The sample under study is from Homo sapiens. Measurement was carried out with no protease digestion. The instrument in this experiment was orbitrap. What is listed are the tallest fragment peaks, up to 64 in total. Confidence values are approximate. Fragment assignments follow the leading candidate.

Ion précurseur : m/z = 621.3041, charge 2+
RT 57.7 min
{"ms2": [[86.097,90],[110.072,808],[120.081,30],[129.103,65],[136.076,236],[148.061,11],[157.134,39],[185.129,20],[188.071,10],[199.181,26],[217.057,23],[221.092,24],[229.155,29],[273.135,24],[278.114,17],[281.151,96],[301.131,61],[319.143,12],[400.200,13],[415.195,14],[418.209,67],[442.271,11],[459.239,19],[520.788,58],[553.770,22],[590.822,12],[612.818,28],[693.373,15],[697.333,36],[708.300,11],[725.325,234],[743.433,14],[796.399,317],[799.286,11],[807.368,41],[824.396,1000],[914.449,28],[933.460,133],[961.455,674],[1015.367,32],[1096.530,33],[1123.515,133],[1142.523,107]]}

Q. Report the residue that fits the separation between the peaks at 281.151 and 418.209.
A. The spacing comes out at 137.058. That corresponds to histidine (H), residue mass 137.059.

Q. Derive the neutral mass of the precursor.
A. With 1.00728 as the proton mass, (m/z − 1.00728) × 2 = 1240.594 Da.

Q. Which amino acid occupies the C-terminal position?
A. V, valine.

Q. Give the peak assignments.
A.
mz,ion
281.151,y2
418.209,y3
415.195,b3
725.325,b5
824.396,b6
961.455,b7
400.200,y3-18
708.300,b5-17
807.368,b6-17
697.333,a5
796.399,a6
933.460,a7
273.135,int HY-28
301.131,int HY
110.072,immonium H
120.081,immonium F
136.076,immonium Y

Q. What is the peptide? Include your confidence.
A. REEFYVHYV
How sure: 0.98

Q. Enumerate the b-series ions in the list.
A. b3, b5, b6 and b7.

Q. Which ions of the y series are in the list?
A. y2 and y3.

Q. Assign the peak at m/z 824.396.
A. Ion b6 is the peak at m/z 824.396: the first 6 residues (REEFYV), charge 1+.

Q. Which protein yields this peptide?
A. Histone acetyltransferase KAT8 (KAT8, Q9H7Z6), residues 86 to 94.